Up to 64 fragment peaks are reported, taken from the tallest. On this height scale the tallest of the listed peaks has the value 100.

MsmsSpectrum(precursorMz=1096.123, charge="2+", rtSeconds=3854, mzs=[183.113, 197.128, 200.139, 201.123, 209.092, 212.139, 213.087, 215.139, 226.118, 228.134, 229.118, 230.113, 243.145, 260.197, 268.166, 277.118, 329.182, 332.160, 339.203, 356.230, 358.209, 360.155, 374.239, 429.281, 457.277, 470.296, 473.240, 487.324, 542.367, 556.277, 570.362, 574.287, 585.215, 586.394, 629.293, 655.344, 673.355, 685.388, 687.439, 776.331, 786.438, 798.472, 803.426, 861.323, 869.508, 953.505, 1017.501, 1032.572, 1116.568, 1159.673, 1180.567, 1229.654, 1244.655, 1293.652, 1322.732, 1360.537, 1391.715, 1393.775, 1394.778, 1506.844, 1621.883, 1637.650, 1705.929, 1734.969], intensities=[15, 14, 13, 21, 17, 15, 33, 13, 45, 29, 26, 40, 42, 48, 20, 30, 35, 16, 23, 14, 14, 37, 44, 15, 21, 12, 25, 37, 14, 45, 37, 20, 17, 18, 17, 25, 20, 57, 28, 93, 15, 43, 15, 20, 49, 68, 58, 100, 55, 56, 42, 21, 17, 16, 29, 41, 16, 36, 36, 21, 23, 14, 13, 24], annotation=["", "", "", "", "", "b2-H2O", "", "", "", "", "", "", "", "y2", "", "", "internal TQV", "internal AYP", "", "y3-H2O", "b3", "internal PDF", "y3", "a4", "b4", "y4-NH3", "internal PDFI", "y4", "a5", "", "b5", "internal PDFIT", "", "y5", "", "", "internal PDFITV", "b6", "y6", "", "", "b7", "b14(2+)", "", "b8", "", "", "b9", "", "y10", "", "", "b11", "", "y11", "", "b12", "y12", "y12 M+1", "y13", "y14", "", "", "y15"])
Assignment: KTQVLDIAYPDFITVLNKL, high
Chemical formula: C103H167N23O29 | Calculated mass: 2190.2300 Da | Intensity explained: 51% | Cleavages seen: 14 of 18 | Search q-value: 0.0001 | From protein: 3-phosphoshikimate 1-carboxyvinyltransferase (aroA, A3DGD9) | Precursor neutral mass: 2190.231 Da

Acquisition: Recorded for this sample: organism: SEM1b microbial consortium (Ruminiclostridium thermocellum, Coprothermobacter proteolyticus, Methanothermobacter thermautotrophicus and others); material: cells from culture; medium: spruce cellulose medium; time: 23 h. The proteins had been digested by trypsin. The peptide ions were fragmented by HCD; the mass spectrometer was Q Exactive.